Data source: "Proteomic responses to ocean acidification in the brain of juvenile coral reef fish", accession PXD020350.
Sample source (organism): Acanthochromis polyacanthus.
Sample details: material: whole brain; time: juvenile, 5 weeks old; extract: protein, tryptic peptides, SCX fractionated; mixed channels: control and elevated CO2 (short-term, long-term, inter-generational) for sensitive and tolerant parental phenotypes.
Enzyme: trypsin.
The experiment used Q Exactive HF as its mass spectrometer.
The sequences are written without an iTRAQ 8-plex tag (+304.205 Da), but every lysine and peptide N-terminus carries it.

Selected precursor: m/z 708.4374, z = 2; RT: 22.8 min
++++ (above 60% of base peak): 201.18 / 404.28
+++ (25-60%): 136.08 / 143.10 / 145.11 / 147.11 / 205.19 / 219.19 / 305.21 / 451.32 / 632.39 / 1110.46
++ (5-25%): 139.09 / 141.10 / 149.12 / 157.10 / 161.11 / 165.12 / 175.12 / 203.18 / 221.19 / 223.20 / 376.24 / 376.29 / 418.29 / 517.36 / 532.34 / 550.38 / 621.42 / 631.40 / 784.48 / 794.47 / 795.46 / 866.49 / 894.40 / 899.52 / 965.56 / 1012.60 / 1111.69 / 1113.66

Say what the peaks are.
136.08: imm. Y, 305.21: cleaved tag, 376.29: a1, 404.28: b1, 451.32: y1, 517.36: b2, 550.38: y2, 621.42: y3, 632.39: b3, 784.48: y4, 795.46: b4, 866.49: b5, 899.52: y5, 965.56: b6, 1012.60: y6

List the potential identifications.
VIDYAVK
Certainty: confident, 99%

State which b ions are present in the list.
b1, b2, b3, b4, b5 and b6.

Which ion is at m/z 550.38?
Identity of m/z 550.38: y2 - the last 2 residues (VK), charge 1+.

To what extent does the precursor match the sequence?
That is an error of -3.0 ppm, since the calculated m/z is 708.4395.

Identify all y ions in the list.
y1, y2, y3, y4, y5 and y6.